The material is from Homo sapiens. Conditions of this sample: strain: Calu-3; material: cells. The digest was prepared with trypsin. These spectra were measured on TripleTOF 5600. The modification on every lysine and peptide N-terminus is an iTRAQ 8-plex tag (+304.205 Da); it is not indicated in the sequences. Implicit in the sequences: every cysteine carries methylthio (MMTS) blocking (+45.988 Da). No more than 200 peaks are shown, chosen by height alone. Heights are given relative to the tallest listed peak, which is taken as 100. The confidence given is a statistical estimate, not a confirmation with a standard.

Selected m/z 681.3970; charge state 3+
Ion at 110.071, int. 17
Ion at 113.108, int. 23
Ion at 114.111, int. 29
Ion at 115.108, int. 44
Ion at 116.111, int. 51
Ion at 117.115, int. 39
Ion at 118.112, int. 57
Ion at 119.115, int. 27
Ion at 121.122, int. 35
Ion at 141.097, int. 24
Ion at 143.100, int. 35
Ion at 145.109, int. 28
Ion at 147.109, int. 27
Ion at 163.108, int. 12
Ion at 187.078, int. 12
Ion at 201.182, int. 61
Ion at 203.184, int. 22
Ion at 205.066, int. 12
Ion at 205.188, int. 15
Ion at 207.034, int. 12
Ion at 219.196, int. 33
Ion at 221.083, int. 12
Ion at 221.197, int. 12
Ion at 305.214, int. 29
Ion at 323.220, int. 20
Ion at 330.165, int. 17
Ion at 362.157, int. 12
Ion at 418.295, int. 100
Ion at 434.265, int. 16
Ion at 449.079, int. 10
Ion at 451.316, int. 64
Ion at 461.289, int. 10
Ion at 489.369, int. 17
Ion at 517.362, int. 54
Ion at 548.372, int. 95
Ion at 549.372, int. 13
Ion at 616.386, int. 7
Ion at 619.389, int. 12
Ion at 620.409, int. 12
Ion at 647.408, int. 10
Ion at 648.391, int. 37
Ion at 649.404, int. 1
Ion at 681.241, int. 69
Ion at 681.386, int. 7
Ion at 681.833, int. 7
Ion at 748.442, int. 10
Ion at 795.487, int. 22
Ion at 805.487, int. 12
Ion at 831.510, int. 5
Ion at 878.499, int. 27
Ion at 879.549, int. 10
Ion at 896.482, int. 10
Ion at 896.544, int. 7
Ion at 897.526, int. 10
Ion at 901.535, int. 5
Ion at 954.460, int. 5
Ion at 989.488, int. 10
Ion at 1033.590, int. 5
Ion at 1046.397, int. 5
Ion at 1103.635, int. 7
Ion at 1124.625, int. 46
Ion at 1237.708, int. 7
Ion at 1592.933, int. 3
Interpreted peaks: 113.108 -> reporter ion, 114.111 -> reporter ion, 115.108 -> reporter ion, 116.111 -> reporter ion, 117.115 -> reporter ion, 118.112 -> reporter ion, 119.115 -> reporter ion, 121.122 -> reporter ion, 330.165 -> internal TID, 418.295 -> b1, 451.316 -> y1, 489.369 -> a2, 517.362 -> b2, 548.372 -> y2, 549.372 -> y2 isotope, 620.409 -> a3, 648.391 -> b3, 748.442 -> y4, 795.487 -> b4, 805.487 -> y5, 878.499 -> b5-H2O, 901.535 -> y6-NH3, 1033.590 -> y7, 1124.625 -> b7, 1237.708 -> b8
Leading candidate: IVMFTIDIGEAPK - almost certain, 99%
Modifications: only the fixed ones
From protein: Transmembrane emp24 domain-containing protein 2 (TMED2, Q15363)
Observed mass: 2041.169 Da